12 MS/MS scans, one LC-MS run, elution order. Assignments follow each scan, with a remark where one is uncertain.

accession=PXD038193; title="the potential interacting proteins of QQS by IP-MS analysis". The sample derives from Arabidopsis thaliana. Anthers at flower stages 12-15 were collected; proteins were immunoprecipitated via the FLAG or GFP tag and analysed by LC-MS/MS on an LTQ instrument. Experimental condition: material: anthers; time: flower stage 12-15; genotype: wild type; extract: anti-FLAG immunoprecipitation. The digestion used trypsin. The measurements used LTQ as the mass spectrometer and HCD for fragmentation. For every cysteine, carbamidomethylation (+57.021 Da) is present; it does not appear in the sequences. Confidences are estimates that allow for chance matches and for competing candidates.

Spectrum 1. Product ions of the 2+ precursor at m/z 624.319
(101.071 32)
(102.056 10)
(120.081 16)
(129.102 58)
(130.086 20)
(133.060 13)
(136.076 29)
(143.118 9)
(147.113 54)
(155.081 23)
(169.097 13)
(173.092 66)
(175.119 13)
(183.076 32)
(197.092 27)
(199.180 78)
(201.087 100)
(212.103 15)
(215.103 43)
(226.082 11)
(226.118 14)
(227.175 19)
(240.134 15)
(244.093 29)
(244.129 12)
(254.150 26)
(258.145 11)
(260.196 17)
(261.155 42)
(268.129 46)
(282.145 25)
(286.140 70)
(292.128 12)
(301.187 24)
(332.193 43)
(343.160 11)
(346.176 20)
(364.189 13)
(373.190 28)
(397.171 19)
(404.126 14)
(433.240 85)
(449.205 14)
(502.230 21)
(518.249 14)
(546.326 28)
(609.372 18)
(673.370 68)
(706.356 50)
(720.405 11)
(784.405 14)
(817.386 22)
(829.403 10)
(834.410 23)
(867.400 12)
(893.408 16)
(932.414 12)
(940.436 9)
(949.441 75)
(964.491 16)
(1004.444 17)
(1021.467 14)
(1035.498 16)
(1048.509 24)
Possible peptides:
1. LIQNQDEM[+15.9949]IK	0.45
2. LIQNQDEM[+15.9949]LK	0.25
Precursor neutral mass: 1246.623 Da
Peak identities (best match):
| m/z | ion |
|---|---|
| 101.071 | imm. Q |
| 102.056 | imm. E |
| 129.102 | y1-H2O+ |
| 130.086 | y1-NH3+ |
| 147.113 | y1+ |
| 199.180 | a2+ |
| 227.175 | b2+ |
| 260.196 | y2+ |
| 502.230 | y8-H2O++ |
| 829.403 | y7-CH4SO+ |
| 893.408 | y7+ |
| 1004.444 | y8-NH3+ |
| 1021.467 | y8+ |

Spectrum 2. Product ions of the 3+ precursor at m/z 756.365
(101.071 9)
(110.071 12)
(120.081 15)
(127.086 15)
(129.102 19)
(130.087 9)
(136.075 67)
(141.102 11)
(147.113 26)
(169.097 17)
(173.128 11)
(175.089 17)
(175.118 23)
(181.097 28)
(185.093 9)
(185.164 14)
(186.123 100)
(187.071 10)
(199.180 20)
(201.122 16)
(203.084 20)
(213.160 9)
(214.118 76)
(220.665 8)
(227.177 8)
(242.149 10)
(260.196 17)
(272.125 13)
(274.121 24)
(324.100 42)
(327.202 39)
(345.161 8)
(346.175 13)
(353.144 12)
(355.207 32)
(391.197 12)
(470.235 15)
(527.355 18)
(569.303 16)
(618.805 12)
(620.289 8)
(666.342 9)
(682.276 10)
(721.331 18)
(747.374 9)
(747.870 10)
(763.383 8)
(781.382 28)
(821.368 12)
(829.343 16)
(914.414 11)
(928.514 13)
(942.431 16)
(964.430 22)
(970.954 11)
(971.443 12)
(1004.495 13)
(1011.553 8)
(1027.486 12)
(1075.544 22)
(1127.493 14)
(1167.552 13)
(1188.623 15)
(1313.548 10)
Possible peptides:
1. NVIIWGNHSSSQYPDVN[+0.9840]HAK	0.90
PTMs: deamidation on N17
Elemental formula: C100H147N29O32
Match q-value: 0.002
Precursor neutral mass: 2266.073 Da
Peak identities:
| m/z | ion |
|---|---|
| 101.071 | imm. Q |
| 110.071 | imm. H |
| 129.102 | y1-H2O+ |
| 130.087 | y1-NH3+ |
| 136.075 | imm. Y |
| 147.113 | y1+ |
| 185.164 | int VI-CO |
| 186.123 | a2+ |
| 199.180 | int II-CO |
| 201.122 | y2-NH3+ |
| 213.160 | int VI |
| 214.118 | b2+ |
| 227.177 | int II |
| 327.202 | b3+ |
| 355.207 | y3+ |
| 391.197 | y7++ |
| 470.235 | y4+ |
| 569.303 | y5+ |
| 763.383 | y7-H2O+ |
| 781.382 | y7+ |
| 821.368 | y15++ |
| 914.414 | y16++ |
| 970.954 | y17++ |
| 1004.495 | b9-NH3+ |
| 1027.486 | y18++ |

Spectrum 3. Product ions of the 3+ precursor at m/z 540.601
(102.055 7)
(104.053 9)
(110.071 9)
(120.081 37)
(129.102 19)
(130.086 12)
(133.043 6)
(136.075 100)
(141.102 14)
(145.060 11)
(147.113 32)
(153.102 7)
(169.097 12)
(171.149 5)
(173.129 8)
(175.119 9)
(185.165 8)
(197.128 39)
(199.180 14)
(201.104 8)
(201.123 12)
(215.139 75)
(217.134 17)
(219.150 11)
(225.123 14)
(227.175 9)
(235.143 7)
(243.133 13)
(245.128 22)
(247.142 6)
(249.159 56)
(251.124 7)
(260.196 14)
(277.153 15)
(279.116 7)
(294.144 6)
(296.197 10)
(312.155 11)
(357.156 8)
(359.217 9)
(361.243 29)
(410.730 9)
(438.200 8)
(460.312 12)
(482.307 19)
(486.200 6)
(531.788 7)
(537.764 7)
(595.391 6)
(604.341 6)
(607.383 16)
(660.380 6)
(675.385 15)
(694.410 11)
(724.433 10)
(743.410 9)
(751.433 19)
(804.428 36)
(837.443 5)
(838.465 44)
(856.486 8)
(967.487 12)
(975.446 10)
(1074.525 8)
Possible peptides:
1. APMFVVGVNEHEYK	0.50
Precursor neutral mass: 1618.781 Da
Peak identities:
| m/z | ion |
|---|---|
| 102.055 | imm. E |
| 104.053 | imm. M |
| 110.071 | imm. H |
| 120.081 | imm. F |
| 129.102 | y1-H2O+ |
| 130.086 | y1-NH3+ |
| 136.075 | imm. Y |
| 141.102 | a2+ |
| 147.113 | y1+ |
| 169.097 | b2+ |
| 537.764 | y9++ |
| 975.446 | y8+ |
| 1074.525 | y9+ |

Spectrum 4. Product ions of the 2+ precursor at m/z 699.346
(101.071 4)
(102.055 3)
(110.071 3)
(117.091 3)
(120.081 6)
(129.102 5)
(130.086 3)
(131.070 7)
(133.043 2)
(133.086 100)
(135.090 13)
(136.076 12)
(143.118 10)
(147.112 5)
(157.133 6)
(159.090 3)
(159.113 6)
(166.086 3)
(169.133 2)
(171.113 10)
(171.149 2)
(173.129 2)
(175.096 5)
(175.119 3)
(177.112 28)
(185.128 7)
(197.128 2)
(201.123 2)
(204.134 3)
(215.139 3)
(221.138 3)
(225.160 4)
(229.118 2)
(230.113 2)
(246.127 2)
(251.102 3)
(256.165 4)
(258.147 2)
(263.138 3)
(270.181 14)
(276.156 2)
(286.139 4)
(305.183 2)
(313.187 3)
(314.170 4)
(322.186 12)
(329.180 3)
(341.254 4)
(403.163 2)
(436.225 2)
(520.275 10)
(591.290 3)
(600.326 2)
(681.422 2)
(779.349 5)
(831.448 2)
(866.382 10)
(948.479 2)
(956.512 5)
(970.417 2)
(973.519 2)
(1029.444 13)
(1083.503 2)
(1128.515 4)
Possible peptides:
1. IGVVYSGMGPDFR	0.99
PTMs: none
Elemental formula: C63H96N16O18S
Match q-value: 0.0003
From protein: Proteasome subunit alpha type-2-A (PAB1, O23708)
Residues: 72-84
Species: Arabidopsis thaliana
Precursor neutral mass: 1396.677 Da
Peak identities:
| m/z | ion |
|---|---|
| 120.081 | imm. F |
| 136.076 | imm. Y |
| 143.118 | a2+ |
| 171.113 | b2+ |
| 175.119 | y1+ |
| 256.165 | int GVV |
| 270.181 | b3+ |
| 322.186 | y2+ |
| 591.290 | y5+ |
| 779.349 | y7+ |
| 866.382 | y8+ |
| 1029.444 | y9+ |
| 1128.515 | y10+ |

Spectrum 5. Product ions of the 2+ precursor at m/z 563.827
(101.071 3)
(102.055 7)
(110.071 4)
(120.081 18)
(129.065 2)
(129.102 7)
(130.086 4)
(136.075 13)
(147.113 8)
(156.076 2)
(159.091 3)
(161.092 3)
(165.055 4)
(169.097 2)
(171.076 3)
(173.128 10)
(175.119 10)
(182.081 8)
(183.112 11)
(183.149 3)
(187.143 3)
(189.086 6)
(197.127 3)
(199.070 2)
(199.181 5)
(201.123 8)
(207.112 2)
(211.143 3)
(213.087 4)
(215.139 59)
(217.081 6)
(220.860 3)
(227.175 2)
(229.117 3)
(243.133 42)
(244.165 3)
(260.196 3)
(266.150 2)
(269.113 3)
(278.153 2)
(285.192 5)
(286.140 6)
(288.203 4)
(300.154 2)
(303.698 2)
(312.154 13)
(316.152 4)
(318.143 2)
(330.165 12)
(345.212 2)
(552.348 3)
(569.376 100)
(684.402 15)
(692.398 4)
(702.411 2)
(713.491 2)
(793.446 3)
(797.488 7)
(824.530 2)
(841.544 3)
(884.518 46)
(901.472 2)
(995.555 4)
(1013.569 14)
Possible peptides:
1. IESLDPALLR	0.99
PTMs: none
Elemental formula: C50H87N13O16
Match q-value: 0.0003
Precursor neutral mass: 1125.639 Da
Peak identities:
| m/z | ion |
|---|---|
| 102.055 | imm. E |
| 169.097 | int PA |
| 173.128 | int SL-CO |
| 175.119 | y1+ |
| 183.112 | int SL-H2O |
| 189.086 | int ES-CO |
| 199.070 | int ES-H2O |
| 199.181 | int LL-CO |
| 201.123 | int SL |
| 213.087 | int DP |
| 215.139 | a2+ |
| 217.081 | int ES |
| 227.175 | int LL |
| 229.117 | int LD |
| 243.133 | b2+ |
| 285.192 | y5++ |
| 288.203 | y2+ |
| 312.154 | b3-H2O+ |
| 316.152 | int SLD |
| 330.165 | b3+ |
| 552.348 | y5-NH3+ |
| 569.376 | y5+ |
| 684.402 | y6+ |
| 797.488 | y7+ |
| 884.518 | y8+ |
| 995.555 | y9-H2O+ |
| 1013.569 | y9+ |

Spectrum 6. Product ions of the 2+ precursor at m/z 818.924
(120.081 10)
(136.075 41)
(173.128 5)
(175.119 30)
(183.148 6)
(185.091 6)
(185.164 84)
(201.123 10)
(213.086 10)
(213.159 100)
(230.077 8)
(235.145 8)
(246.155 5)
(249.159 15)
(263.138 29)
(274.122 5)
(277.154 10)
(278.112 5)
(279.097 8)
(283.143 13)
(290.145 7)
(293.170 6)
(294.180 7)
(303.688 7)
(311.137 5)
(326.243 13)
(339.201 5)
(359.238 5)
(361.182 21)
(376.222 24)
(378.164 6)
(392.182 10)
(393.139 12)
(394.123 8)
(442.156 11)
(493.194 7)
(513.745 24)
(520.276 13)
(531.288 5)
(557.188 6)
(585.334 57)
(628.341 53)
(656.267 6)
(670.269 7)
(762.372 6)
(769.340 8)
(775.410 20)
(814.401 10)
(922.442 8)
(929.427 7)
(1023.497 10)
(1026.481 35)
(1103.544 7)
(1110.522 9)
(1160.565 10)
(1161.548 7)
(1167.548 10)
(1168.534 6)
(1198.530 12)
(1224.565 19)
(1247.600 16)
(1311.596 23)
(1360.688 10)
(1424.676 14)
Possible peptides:
1. IVLSGGSTM[+15.9949]FPGIADR	0.99
PTMs: oxidation on M9
Elemental formula: C71H117N19O23S
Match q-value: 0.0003
From protein: Actin-7 (ACT7, P53492)
Residues: 299-314
Species: Arabidopsis thaliana
Precursor neutral mass: 1635.833 Da
Peak identities:
| m/z | ion |
|---|---|
| 120.081 | imm. F |
| 173.128 | int LS-CO |
| 175.119 | y1+ |
| 185.164 | a2+ |
| 201.123 | int LS |
| 213.159 | b2+ |
| 290.145 | y2+ |
| 326.243 | b3+ |
| 339.201 | int PGIA |
| 361.182 | y3+ |
| 531.288 | y5+ |
| 628.341 | y6+ |
| 762.372 | y15++ |
| 775.410 | y7+ |
| 922.442 | y8+ |
| 1023.497 | y9+ |
| 1103.544 | y11-CH4SO+ |
| 1110.522 | y10+ |
| 1160.565 | y12-CH4SO+ |
| 1167.548 | y11+ |
| 1224.565 | y12+ |
| 1247.600 | y13-CH4SO+ |
| 1311.596 | y13+ |
| 1360.688 | y14-CH4SO+ |
| 1424.676 | y14+ |

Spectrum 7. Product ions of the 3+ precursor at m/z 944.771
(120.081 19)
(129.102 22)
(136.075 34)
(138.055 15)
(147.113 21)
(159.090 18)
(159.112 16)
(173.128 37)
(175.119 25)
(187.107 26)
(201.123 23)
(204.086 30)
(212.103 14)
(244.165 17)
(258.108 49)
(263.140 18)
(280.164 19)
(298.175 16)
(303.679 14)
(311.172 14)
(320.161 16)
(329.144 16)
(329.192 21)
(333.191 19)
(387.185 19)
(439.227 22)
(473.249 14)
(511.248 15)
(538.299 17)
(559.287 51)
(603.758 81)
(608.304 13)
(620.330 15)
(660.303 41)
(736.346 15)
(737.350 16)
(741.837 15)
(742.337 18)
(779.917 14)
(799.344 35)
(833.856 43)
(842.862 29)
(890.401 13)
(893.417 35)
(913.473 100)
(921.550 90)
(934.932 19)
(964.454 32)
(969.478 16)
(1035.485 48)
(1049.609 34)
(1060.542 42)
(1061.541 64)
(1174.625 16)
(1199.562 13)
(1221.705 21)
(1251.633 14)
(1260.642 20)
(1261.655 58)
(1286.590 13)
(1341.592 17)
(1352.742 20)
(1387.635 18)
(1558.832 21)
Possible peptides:
1. VGGTN[+0.9840]HSHATQDLYDSIAAGNYPEWK	0.70
2. VGGTNHSHATQ[+0.9840]DLYDSIAAGNYPEWK	0.05
Precursor neutral mass: 2831.291 Da
Peak identities (best match):
| m/z | ion |
|---|---|
| 129.102 | a2+ |
| 136.075 | imm. Y |
| 147.113 | y1+ |
| 159.090 | imm. W |
| 333.191 | y2+ |
| 387.185 | int DSIA |
| 559.287 | y4+ |
| 603.758 | b12++ |
| 660.303 | b13++ |
| 741.837 | b14++ |
| 742.337 | b14++ iso1 |
| 799.344 | b15++ |
| 833.856 | b16-H2O++ |
| 842.862 | b16++ |
| 890.401 | b17-H2O++ |
| 893.417 | y7+ |
| 934.932 | b18++ |
| 964.454 | y8+ |
| 1035.485 | y9+ |

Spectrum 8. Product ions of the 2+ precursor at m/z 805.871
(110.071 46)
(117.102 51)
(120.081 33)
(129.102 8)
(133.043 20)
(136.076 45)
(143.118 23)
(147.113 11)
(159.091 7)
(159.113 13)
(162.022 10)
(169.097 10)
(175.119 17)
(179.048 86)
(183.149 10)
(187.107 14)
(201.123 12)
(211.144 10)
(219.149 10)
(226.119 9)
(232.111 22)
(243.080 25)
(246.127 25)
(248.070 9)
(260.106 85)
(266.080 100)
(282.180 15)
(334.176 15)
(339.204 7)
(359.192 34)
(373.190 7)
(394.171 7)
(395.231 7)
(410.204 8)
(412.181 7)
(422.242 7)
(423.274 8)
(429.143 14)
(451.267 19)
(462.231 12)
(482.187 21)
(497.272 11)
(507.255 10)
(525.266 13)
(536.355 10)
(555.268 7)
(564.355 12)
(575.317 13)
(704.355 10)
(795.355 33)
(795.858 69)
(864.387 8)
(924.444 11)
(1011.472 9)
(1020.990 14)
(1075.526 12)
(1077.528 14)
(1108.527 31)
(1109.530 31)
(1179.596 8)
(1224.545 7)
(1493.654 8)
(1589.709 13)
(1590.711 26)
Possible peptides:
1. GEGPAIGIDLGTTYSC	0.90
PTMs: only the fixed ones
Elemental formula: C68H107N17O26S
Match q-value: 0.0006
Precursor neutral mass: 1609.727 Da
Peak identities:
| m/z | ion |
|---|---|
| 133.043 | imm. C(cam) |
| 136.076 | imm. Y |
| 179.048 | y1+ |
| 226.119 | int GPA |
| 248.070 | y2-H2O+ |
| 266.080 | y2+ |
| 282.180 | int PAI |
| 339.204 | int GPAI |
| 394.171 | b5-H2O+ |
| 412.181 | b5+ |
| 429.143 | y3+ |
| 497.272 | a6+ |
| 507.255 | b6-H2O+ |
| 525.266 | b6+ |

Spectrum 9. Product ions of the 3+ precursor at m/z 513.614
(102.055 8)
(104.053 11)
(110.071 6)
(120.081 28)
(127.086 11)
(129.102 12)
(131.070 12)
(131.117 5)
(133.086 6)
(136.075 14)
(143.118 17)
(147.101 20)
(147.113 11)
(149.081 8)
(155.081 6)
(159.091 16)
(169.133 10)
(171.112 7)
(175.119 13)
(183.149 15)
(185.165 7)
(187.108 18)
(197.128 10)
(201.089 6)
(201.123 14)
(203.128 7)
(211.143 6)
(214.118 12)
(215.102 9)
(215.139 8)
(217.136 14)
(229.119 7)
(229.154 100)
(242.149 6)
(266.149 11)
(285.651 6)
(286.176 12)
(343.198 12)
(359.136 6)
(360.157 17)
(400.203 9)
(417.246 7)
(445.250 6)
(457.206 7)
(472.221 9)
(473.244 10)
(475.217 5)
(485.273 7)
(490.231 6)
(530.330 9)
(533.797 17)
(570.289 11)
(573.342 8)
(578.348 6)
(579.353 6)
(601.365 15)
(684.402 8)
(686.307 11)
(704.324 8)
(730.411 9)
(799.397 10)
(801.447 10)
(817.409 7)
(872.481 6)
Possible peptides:
1. MLDIPPAAEALNGVK	0.99
PTMs: none
Elemental formula: C68H115N17O21S
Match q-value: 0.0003
Precursor neutral mass: 1537.820 Da
Peak identities:
| m/z | ion |
|---|---|
| 102.055 | imm. E |
| 104.053 | imm. M |
| 129.102 | y1-H2O+ |
| 147.113 | y1+ |
| 217.136 | a2+ |
| 229.154 | y2-NH3+ |
| 266.149 | int PPA |
| 286.176 | y3-NH3+ |
| 360.157 | b3+ |
| 417.246 | y4+ |
| 445.250 | a4+ |
| 473.244 | b4+ |
| 485.273 | y10++ |
| 530.330 | y5+ |
| 533.797 | y11++ |
| 570.289 | b5+ |
| 601.365 | y6+ |
| 730.411 | y7+ |
| 801.447 | y8+ |
| 872.481 | y9+ |

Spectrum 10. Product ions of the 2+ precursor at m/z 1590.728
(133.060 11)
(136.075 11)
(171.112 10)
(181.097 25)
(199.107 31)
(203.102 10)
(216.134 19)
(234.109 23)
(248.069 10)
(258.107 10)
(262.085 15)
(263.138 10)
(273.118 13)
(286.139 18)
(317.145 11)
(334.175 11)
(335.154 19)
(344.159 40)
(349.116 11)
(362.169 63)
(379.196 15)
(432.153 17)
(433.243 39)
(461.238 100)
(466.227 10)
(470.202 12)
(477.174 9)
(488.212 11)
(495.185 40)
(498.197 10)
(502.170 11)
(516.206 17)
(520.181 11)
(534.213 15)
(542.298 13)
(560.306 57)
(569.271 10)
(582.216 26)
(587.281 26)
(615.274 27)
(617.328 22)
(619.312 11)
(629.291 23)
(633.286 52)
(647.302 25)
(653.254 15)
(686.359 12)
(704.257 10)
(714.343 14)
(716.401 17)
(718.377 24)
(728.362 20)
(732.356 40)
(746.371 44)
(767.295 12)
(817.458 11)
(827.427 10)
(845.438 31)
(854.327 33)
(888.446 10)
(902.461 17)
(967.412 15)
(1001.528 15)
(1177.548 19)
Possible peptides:
1. GDIPTYVVGVNADAYSHDEPIISNASCTTN	0.98
PTMs: only the fixed ones
Elemental formula: C135H206N36O51S
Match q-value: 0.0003
Precursor neutral mass: 3179.441 Da
Peak identities:
| m/z | ion |
|---|---|
| 133.060 | y1+ |
| 136.075 | imm. Y |
| 234.109 | y2+ |
| 258.107 | int ADA |
| 273.118 | int SNA |
| 286.139 | b3+ |
| 317.145 | y3-H2O+ |
| 335.154 | y3+ |
| 344.159 | int PTY-H2O |
| 349.116 | int SCT |
| 362.169 | int PTY |
| 461.238 | int PTYV |
| 466.227 | b5-H2O+ |
| 477.174 | y4-H2O+ |
| 495.185 | y4+ |
| 560.306 | int PTYVV |
| 582.216 | y5+ |
| 617.328 | int PTYVVG |
| 629.291 | b6-H2O+ |
| 647.302 | b6+ |
| 653.254 | y6+ |
| 718.377 | a7+ |
| 728.362 | b7-H2O+ |
| 746.371 | b7+ |
| 767.295 | y7+ |
| 827.427 | b8-H2O+ |
| 845.438 | b8+ |
| 854.327 | y8+ |
| 902.461 | b9+ |
| 967.412 | y9+ |
| 1001.528 | b10+ |
| 1177.548 | y11+ |

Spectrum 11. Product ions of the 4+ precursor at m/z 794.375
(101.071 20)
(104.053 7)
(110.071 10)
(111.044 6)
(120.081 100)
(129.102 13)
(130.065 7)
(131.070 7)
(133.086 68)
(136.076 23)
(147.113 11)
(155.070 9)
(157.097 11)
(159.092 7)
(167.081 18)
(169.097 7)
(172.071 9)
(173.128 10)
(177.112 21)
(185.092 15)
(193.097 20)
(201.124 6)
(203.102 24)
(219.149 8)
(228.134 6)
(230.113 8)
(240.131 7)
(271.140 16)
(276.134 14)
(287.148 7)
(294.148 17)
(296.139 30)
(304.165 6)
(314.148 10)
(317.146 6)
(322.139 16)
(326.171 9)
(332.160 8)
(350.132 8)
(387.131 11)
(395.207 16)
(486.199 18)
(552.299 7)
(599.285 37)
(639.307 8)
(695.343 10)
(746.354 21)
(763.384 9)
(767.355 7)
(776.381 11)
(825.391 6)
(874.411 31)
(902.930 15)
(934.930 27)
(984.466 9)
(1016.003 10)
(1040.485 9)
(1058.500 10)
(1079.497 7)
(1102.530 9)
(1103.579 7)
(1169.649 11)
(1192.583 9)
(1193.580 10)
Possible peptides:
1. CPEVLFQPSFVGMEAAGIHETTYNSIM[+15.9949]K as its M+2 isotope	0.90
PTMs: oxidation on M27
Elemental formula: C140H214N34O44S3
Precursor neutral mass: 3173.471 Da (M+2 peak)
Peak identities:
| m/z | ion |
|---|---|
| 101.071 | imm. Q |
| 104.053 | imm. M |
| 110.071 | imm. H |
| 120.081 | imm. F |
| 129.102 | y1-H2O+ |
| 136.076 | imm. Y |
| 147.113 | y1+ |
| 157.097 | int VG |
| 167.081 | int PS-H2O |
| 173.128 | int SI-CO |
| 185.092 | int PS |
| 201.124 | int SI |
| 203.102 | int TT |
| 276.134 | int FQ |
| 294.148 | y2+ |
| 296.139 | y5-NH3++ |
| 304.165 | int FVG |
| 314.148 | int PSF-H2O |
| 326.171 | int PEV |
| 332.160 | int PSF |
| 387.131 | b3+ |
| 486.199 | b4+ |
| 599.285 | b5+ |
| 746.354 | b6+ |
| 776.381 | y14++ |
| 874.411 | b7+ |
| 902.930 | y17-CH4SO++ |
| 934.930 | y17++ |
| 984.466 | y18++ |
| 1040.485 | b9-H2O+ |
| 1058.500 | b9+ |

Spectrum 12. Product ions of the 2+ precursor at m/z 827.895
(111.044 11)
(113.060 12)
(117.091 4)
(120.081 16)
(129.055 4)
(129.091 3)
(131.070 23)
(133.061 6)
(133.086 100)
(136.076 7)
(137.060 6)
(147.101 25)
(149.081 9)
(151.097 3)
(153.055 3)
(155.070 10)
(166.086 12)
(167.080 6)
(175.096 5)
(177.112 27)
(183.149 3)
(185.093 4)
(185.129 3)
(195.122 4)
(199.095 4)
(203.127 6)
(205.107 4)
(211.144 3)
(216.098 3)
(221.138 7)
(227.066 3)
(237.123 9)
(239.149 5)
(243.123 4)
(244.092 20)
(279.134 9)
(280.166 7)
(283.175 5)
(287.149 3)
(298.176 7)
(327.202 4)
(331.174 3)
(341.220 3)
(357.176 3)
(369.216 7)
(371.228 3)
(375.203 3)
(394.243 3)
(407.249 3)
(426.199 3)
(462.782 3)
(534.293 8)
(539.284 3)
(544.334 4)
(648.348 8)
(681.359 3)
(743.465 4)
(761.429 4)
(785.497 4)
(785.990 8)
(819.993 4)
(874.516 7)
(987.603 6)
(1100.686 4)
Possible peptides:
1. DQIGSFYYFPSLAF	0.75
Precursor neutral mass: 1653.775 Da
Peak identities:
| m/z | ion |
|---|---|
| 120.081 | imm. F |
| 136.076 | imm. Y |
| 166.086 | y1+ |
| 216.098 | a2+ |
| 227.066 | b2-NH3+ |
| 237.123 | y2+ |
| 244.092 | b2+ |
| 357.176 | b3+ |
| 534.293 | y5+ |
| 681.359 | y6+ |